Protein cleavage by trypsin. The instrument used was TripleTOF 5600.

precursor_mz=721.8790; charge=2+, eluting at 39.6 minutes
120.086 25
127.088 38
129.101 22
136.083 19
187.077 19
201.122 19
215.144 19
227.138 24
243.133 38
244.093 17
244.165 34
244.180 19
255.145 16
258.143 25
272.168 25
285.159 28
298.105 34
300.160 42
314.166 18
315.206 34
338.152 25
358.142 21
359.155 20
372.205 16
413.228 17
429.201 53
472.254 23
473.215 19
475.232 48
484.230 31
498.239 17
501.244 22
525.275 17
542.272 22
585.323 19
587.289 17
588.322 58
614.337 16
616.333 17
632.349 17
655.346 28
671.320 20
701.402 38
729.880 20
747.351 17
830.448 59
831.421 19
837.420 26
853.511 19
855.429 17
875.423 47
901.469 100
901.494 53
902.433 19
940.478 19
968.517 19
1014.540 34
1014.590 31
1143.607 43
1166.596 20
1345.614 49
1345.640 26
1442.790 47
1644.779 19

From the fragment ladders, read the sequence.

The precursor ion (m/z 721.8790, charge 2+) has a neutral mass of 1441.743 Da.

y series, read from the C-terminus, beginning at water plus a proton (19.018):
y2 244.165: +225.147 = a mass that would fit K + P
y3 315.206: +71.041 = A
y4 475.232: +160.026 = C(+57.02)
y5 588.322: +113.090 = L/I
y6 701.402: +113.080 = L/I
y7 830.448: +129.046 = E
y8 901.469: +71.021 = A
y10 1143.607: +242.138 = a mass that would fit E + L/I, or K + N
From the final y ion to the whole peptide (MH+): 299.14 = a mass that would fit L/I + W

b series read N-terminus first; origin at a proton (1.007):
b(n) 300.160: +299.153 = a mass that would fit L/I + W
b(n) 429.201: +129.041 = E
b(n) 542.272: +113.071 = L/I
b(n) 968.517: +426.245 = a gap, not read here

Reading, N- to C-terminus: {299.153}ELAELLC(cam)A{225.147} (unresolved stretches are given as masses). L = Leu or Ile.

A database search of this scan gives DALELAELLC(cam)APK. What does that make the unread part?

- DAL: calculated 299.148, observed 299.153
- PK: calculated 225.148, observed 225.147
Total: 1441.749 Da calculated, 1441.743 Da from the precursor.

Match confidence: almost certain, 99%
Identified fragments: 129.101 = y(1)-H2O | 227.138 = y(2)-NH3 | 244.165 = y(2) | 300.160 = b(3) | 315.206 = y(3) | 429.201 = b(4) | 475.232 = y(4) | 542.272 = b(5) | 588.322 = y(5) | 701.402 = y(6) | 830.448 = y(7) | 837.420 = b(8)-H2O | 901.469 = y(8) | 968.517 = b(9) | 1143.607 = y(10)